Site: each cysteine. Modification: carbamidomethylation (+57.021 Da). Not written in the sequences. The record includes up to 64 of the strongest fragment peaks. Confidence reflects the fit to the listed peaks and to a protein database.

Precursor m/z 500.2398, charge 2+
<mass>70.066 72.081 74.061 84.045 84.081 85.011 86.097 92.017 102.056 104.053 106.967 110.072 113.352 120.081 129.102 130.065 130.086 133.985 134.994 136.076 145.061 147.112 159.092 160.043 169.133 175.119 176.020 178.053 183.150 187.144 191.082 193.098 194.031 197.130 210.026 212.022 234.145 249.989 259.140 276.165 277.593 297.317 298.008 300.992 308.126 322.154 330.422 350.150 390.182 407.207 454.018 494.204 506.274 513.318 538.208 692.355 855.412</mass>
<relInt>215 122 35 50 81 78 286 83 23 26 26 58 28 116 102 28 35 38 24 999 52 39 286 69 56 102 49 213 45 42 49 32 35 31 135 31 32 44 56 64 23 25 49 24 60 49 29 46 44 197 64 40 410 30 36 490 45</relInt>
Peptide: SGYWVMTR
Confidence: secure, 99%
Elemental formula: C45H66N12O12S | Calculated monoisotopic mass: 998.4644 Da | Bonds covered: 6 of 7 | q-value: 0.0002 | Measured neutral mass: 998.465 Da | Residues whose order the peaks leave open: S1-G2
Peak annotations: 72.081 -> immonium V, 74.061 -> immonium T, 104.053 -> immonium M, 136.076 -> immonium Y, 145.061 -> b2, 159.092 -> immonium W, 175.119 -> y1, 259.140 -> y2-NH3, 276.165 -> y2, 308.126 -> b3, 322.154 -> int YW-CO, 350.150 -> int YW, 390.182 -> y3-NH3, 407.207 -> y3, 494.204 -> b4, 506.274 -> y4, 692.355 -> y5, 855.412 -> y6

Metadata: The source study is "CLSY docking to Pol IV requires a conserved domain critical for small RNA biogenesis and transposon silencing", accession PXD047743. Biological source: Arabidopsis thaliana. Sample details: material: flowers, immunoprecipitated. Protein cleavage by trypsin. The experiment used Q Exactive as its mass spectrometer.